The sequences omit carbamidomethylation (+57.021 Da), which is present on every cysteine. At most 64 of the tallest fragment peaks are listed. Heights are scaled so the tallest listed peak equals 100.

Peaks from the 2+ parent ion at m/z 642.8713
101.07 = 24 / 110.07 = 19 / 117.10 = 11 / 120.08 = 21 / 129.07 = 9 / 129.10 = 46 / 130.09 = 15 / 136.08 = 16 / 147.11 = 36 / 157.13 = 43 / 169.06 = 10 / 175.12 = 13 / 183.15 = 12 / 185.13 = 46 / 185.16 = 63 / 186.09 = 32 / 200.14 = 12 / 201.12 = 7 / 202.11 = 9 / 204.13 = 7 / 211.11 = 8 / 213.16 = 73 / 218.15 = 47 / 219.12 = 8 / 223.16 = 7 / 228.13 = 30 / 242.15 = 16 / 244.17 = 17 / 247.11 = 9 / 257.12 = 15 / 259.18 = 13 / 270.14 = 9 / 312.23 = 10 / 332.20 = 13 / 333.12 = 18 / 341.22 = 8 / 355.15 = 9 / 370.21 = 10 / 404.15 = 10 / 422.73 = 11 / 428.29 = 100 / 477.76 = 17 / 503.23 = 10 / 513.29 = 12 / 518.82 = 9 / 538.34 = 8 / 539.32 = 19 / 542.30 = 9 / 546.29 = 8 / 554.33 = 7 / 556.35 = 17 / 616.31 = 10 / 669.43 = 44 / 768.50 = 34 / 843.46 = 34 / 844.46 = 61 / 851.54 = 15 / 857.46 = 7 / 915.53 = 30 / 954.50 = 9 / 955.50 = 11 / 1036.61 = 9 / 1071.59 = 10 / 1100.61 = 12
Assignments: 101.07 imm Q, 129.10 y1-H2O, 130.09 y1-NH3, 147.11 y1, 157.13 a2, 185.13 b2, 200.14 y2-H2O, 201.12 y2-NH3, 218.15 y2, 242.15 b3, 257.12 internal AGQ, 333.12 internal GQM(ox), 341.22 internal VLQ, 370.21 b4, 428.29 y4, 539.32 y5-NH3, 542.30 y10-NH3^2+, 556.35 y5, 616.31 b6, 669.43 y6, 768.50 y7, 851.54 y8-CH4SO, 857.46 b8, 915.53 y8, 954.50 b9, 955.50 b9 isotope, 1036.61 y10-CH4SO, 1100.61 y10
Proposed peptide: IAGQM(ox)VLQPIAK
Confidence in the match: almost certain
Runners-up: none
PTMs: oxidation on M5; Calculated monoisotopic mass: 1283.7271 Da; Share of listed intensity explained: 52%; Backbone bonds with an ion: 10 of 11; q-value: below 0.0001; Source protein: transketolase (Esi_0002_0327, D7FQF5); Residues: 422-433; Organism: Ectocarpus siliculosus; Measured neutral mass: 1283.728 Da; Order not fixed by the main ion series: I1-A2
Likely co-fragmented peptide: VIVQPTVDVQGK (2+, m/z 641.87): 204.13 y2, 213.16 b2, 312.23 b3, 332.20 y3, 546.29 y5, 843.46 y8

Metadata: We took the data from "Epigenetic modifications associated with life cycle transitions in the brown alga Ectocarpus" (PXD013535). Species: Ectocarpus siliculosus. Digestion protease: trypsin. Acquisition: HCD on Q Exactive HF-X.